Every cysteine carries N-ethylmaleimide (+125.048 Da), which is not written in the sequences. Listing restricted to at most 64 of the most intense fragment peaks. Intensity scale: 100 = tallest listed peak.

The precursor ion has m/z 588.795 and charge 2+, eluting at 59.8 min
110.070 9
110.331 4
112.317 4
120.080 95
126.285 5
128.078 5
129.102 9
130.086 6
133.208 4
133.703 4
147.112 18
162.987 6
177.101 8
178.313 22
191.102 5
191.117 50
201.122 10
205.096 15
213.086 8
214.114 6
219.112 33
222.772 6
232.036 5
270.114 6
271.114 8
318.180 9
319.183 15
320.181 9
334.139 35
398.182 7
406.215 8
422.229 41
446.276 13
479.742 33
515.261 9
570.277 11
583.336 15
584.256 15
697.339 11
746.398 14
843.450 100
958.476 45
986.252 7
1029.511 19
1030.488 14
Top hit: FADPYHWLK (very strong, 99%)
Mods: none | Bonds covered: 7 of 8 | Measured neutral mass: 1175.575 Da | Stretches of unproven order: W7-L8
What each peak is: 147.112 = y1, 446.276 = y3, 583.336 = y4, 746.398 = y5, 843.450 = y6, 422.229 = y6^2+, 958.476 = y7, 479.742 = y7^2+, 1029.511 = y8, 515.261 = y8^2+, 219.112 = b2, 334.139 = b3, 1030.488 = b8, 129.102 = y1-H2O, 130.086 = y1-NH3, 191.117 = a2, 213.086 = internal-DP, 398.182 = internal-PYH, 110.070 = imm(H), 120.080 = imm(F)

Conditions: Organisms in this study: Yarrowia lipolytica and Rhodotorula toruloides. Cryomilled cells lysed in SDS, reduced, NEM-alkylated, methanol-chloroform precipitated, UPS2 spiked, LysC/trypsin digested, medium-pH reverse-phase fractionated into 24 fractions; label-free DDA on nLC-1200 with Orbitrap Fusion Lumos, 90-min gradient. Recorded for this sample: strain: IFO0880; material: cells; method: label-free data-dependent acquisition, Orbitrap Fusion Lumos. Protease: trypsin. The technique used to fragment the peptides was HCD.